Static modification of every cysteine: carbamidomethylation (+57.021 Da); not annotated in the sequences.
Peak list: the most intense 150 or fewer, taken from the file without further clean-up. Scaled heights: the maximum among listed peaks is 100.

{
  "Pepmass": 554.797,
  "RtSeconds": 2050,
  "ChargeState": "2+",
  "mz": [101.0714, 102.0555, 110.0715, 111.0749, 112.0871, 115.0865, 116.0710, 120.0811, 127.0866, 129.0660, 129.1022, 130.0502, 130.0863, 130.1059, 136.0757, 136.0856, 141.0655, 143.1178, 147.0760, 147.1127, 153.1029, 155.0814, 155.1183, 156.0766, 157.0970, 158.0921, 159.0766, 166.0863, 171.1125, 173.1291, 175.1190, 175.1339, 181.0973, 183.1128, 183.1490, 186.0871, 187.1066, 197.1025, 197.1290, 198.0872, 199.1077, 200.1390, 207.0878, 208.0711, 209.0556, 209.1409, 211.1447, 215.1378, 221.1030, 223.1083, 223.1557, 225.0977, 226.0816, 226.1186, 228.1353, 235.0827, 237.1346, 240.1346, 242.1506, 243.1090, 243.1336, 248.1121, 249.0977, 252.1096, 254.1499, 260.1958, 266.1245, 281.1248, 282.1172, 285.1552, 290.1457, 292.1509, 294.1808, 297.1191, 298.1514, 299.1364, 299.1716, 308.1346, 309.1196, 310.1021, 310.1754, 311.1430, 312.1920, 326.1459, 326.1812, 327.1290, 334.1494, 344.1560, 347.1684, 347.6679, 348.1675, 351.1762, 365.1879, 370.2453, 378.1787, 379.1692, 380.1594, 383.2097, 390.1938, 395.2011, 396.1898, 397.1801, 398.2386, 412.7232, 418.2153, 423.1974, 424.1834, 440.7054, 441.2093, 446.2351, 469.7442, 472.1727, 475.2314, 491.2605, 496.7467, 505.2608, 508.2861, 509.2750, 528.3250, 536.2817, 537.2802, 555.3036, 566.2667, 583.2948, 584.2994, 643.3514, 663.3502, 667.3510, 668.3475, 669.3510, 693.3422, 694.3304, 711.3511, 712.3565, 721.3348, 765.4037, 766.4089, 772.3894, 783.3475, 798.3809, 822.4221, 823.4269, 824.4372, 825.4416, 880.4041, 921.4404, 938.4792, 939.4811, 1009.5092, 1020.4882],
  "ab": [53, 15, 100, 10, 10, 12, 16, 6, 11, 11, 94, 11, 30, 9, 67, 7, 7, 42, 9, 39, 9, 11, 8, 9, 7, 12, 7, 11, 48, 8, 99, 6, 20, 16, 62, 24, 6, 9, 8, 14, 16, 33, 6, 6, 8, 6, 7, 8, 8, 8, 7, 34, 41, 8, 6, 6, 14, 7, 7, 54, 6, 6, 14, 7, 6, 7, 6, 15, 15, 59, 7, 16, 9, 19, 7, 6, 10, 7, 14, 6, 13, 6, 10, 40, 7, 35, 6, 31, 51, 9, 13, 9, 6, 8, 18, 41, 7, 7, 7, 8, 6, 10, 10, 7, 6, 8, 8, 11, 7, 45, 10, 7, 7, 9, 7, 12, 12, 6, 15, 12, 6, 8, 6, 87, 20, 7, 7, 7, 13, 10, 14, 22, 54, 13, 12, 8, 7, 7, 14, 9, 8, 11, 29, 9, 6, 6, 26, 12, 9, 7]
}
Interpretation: VANLQHVGDR 99%
Modified residues: none; Calculated mass: 1107.5785 Da; Bond coverage: 9 of 9; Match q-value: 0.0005; Observed mass: 1107.579 Da; Termini: one end was not made by the enzyme; Order taken from the database: none
Matched peaks:
imm. Q: 101.0714
imm. H: 110.0715
imm. H M+1: 111.0749
imm. R-NH3: 112.0871
a2: 143.1178
b2-H2O: 153.1029
y1-NH3: 158.0921
b2: 171.1125
y1: 175.1190
b3: 285.1552
y2: 290.1457
y5^2+: 292.1509
int ANL: 299.1716
y3: 347.1684
a4: 370.2453
b4: 398.2386
y7^2+: 412.7232
y4: 446.2351
y8^2+: 469.7442
y9-NH3^2+: 496.7467
y9^2+: 505.2608
b5-H2O: 508.2861
b5-NH3: 509.2750
y5-NH3: 566.2667
y5: 583.2948
y5 M+1: 584.2994
b6: 663.3502
y6-H2O: 693.3422
y6-NH3: 694.3304
y6: 711.3511
y6 M+1: 712.3565
y7: 824.4372
y7 M+1: 825.4416
y8: 938.4792
y8 M+1: 939.4811
y9: 1009.5092

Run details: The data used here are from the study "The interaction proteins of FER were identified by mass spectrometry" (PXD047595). The sample is from Arabidopsis thaliana. Protein cleavage by trypsin. Recorded with HCD fragmentation (instrument: Q Exactive Plus).